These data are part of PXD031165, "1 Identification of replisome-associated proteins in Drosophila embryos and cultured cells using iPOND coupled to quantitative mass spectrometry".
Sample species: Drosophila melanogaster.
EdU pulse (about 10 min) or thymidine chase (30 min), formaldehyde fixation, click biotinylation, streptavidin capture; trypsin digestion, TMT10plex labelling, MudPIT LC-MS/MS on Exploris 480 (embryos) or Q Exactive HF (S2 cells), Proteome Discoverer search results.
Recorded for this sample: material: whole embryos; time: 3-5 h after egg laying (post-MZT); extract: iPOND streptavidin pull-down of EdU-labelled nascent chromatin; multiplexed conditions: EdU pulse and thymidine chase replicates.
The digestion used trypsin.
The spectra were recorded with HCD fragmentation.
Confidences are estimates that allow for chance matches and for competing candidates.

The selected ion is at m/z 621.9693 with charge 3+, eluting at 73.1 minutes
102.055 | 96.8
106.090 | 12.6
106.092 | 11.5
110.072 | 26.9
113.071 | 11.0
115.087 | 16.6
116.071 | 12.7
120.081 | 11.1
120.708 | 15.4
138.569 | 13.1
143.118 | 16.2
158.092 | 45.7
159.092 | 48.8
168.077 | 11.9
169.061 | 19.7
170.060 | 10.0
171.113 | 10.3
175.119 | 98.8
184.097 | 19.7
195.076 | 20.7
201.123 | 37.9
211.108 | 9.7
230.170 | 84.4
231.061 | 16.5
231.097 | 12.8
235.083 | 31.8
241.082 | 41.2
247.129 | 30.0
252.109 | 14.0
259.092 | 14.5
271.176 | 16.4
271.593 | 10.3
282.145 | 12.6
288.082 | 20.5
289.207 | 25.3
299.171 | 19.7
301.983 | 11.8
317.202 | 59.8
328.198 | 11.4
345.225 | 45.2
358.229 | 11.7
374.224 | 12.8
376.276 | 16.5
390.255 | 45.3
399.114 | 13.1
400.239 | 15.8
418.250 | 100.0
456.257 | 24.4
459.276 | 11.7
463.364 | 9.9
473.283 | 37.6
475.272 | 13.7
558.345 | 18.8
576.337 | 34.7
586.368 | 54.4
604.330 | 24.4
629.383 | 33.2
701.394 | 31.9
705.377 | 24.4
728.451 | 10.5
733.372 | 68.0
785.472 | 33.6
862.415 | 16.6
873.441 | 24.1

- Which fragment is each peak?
  102.055: imm E
143.118: GL-CO internal
158.092: y1-NH3
159.092: imm W
171.113: GL internal
175.119: y1
230.170: whole tag
231.061: DD internal
231.097: EE-CO internal
241.082: EE-H2O internal
259.092: EE internal
271.176: y2-NH3
288.082: GDD internal
289.207: a1
299.171: IQG internal
317.202: b1
328.198: y3-NH3
345.225: y3
390.255: a2
400.239: b2-H2O
418.250: b2
456.257: y4-NH3
473.283: y4
576.337: a3
586.368: y5
604.330: b3
701.394: y6
705.377: a4
733.372: b4
862.415: b5
873.441: y8

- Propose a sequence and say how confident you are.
  [TMT6plex]-STWEEEGDDIQGLR
P(correct): 0.99

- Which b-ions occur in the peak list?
  b1, b2, b3, b4 and b5.

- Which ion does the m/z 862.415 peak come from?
  At m/z 862.415 the ion is b5, which denotes the first 5 residues (STWEE), charge 1+.